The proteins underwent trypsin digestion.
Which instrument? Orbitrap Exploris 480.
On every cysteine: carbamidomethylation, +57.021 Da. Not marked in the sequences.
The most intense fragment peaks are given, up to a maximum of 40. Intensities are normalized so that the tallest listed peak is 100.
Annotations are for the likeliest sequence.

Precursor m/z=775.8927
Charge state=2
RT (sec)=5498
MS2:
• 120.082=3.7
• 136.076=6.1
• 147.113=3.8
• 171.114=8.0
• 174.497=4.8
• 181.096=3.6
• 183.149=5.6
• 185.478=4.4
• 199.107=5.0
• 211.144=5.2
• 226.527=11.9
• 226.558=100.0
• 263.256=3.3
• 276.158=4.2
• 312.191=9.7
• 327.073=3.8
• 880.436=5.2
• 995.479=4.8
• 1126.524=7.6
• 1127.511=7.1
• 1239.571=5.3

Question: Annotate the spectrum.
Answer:
147.113: y1 +K
276.158: y2 +E
880.436: y7
995.479: y8 +D
1126.524: y9 +M
1239.571: y10 +L
199.107: b2 +TP
312.191: b3 +L
181.096: b2-H2O
171.114: a2
120.082: immonium F

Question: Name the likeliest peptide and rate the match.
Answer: TPLLMDFLNTEEK [very strong]

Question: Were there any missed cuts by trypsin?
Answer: Missed cleavages: none.

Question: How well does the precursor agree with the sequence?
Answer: We calculate m/z 775.8922, so the error is +0.7 ppm.